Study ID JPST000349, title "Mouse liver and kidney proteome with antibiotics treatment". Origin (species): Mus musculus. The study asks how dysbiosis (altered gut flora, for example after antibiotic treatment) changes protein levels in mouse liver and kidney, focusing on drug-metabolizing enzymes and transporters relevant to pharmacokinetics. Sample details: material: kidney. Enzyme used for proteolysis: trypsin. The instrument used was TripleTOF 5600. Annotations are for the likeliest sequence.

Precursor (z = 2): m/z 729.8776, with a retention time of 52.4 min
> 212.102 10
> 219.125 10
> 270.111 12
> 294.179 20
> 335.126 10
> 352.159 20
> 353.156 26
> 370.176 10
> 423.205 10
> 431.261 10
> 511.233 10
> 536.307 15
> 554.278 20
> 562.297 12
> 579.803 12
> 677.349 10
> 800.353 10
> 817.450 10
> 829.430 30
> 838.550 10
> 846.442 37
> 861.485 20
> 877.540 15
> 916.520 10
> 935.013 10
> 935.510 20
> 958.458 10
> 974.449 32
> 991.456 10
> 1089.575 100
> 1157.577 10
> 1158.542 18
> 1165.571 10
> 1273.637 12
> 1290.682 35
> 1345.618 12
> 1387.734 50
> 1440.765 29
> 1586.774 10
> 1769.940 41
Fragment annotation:
* 294.18 = y2
* 536.31 = y4
* 1089.58 = y9
* 1290.68 = y11
* 1387.73 = y12
* 370.18 = b4
* 1165.57 = b11
* 579.80 = y10-H2O 2+
* 1273.64 = y11-NH3
* 352.16 = b4-H2O
* 554.28 = int PDVLE
Potential peptides: {"APNSPDVLEIEFK": "highly likely"}
Modifications: none; Mass error: +0.3 ppm; Matched intensity: 40%; Bond coverage: 5 of 12; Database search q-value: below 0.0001; Protein's organism: Mus musculus; Neutral mass: 1457.741 Da